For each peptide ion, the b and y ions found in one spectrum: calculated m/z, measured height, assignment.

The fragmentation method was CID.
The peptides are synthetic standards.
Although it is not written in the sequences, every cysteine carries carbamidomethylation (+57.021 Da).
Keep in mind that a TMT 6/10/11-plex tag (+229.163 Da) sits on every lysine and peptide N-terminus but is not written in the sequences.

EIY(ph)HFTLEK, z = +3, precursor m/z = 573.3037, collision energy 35
188.642	1	y1 2+
309.705	1	y3 2+
359.213	6	b1
360.229	3	y4 2+
376.276	64	y1
426.696	100	b4 2+
433.763	4	y5 2+
472.297	11	b2
500.231	83	b5 2+
502.292	5	y6 2+
505.318	67	y2
550.754	76	b6 2+
607.296	19	b7 2+
618.402	64	y3
623.807	3	y7 2+
671.818	35	b8 2+
680.349	6	y8 2+
715.327	10	b3
719.450	84	y4
852.385	33	b4
866.518	12	y5
999.454	3	b5

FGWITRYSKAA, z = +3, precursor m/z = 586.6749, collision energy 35
377.239	19	b1
384.726	4	y5 2+
434.260	15	b2
462.777	11	y6 2+
495.790	33	b6 2+
513.301	19	y7 2+
518.350	28	y3
569.843	17	y8 2+
577.321	17	b7 2+
605.382	56	y4
620.339	74	b3
662.882	15	y9 2+
691.393	100	y10 2+
733.423	78	b4
768.445	89	y5
799.466	9	b9 2+
834.471	19	b5
834.985	7	b10 2+
924.546	2	y6
1138.678	2	y8
1240.668	2	b8

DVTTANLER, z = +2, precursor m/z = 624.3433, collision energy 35
175.119	4	y1
304.162	4	y2
345.197	71	b1
417.246	7	y3
444.266	31	b2
531.289	7	y4
545.313	27	b3
602.326	100	y5
646.361	26	b4
703.373	19	y6
717.398	33	b5
804.421	53	y7
831.441	76	b6
903.489	63	y8
944.525	36	b7
1073.568	66	b8

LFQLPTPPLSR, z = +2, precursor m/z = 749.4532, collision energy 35
262.151	1	y2
343.254	27	b1
472.288	3	y4
490.323	23	b2
504.795	2	y9 2+
569.341	29	y5
618.381	69	b3
670.388	4	y6
731.465	85	b4
767.441	100	y7
828.518	3	b5
880.525	29	y8
929.566	40	b6
1008.584	20	y9
1155.652	43	y10
1236.755	3	b9
1323.787	6	b10

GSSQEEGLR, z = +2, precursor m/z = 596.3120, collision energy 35
175.119	12	y1
287.192	7	b1
288.203	4	y2
302.158	1	y5 2+
345.224	77	y3
366.188	1	y6 2+
374.224	7	b2
461.256	10	b3
474.267	82	y4
589.314	19	b4
603.310	4	y5
718.357	98	b5
731.368	6	y6
818.400	12	y7
847.399	100	b6
904.421	51	b7
905.432	32	y8
1017.505	38	b8